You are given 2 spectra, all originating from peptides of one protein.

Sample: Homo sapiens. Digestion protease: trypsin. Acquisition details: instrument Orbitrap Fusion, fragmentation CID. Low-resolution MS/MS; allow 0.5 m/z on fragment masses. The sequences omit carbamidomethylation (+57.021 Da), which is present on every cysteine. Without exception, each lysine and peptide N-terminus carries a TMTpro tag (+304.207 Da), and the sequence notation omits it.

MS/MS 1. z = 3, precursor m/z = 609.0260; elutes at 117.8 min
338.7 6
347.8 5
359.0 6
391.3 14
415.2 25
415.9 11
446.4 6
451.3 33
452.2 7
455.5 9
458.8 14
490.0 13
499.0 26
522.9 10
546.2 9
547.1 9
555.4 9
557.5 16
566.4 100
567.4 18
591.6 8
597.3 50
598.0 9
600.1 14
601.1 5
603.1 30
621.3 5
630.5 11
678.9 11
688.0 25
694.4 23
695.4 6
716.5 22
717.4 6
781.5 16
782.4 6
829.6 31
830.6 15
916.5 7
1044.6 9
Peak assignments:
y1	451.3
y3	694.4
y3++	347.8
y4	781.5
y4++	391.3
y5++	455.5
y6++	499.0
y7++	555.4
b4	716.5
b5	829.6
b5++	415.2
b6	916.5
b6++	458.8
b7	1044.6
b7++	522.9
b9++	630.5
b10++	688.0
y5-H2O++	446.4
y6-H2O++	490.0
b8-H2O++	557.5
b9-H2O++	621.3
b10-H2O++	678.9
b2 or y7-H2O++	546.2
y2 or b8++	566.4
y1 iso1	452.2
b4 iso1	717.4
y4 iso1	782.4
b5 iso1	830.6
Suggested sequence: LQGILSQSQDK, probability 0.99

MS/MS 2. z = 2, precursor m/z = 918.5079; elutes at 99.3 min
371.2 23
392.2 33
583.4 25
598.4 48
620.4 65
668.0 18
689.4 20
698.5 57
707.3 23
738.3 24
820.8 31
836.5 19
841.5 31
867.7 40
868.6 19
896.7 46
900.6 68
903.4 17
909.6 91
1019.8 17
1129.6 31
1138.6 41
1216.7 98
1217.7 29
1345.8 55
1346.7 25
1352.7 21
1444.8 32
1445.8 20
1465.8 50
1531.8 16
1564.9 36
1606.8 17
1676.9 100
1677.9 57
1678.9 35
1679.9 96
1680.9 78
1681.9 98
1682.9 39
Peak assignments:
y3	371.2
y6	698.5
y10	1129.6
y11	1216.7
y12	1345.8
y13	1444.8
b1	392.2
b3	620.4
b4	707.3
b8	1138.6
b10	1352.7
b11	1465.8
b12	1564.9
b4-H2O	689.4
prec-H2O++	909.6
y11 iso1	1217.7
y12 iso1	1346.7
y13 iso1	1445.8
Suggested sequence: SVESSQSETLIVPR, probability 0.99

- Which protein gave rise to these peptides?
  Golgin subfamily A member 4 (GOLGA4, Q13439).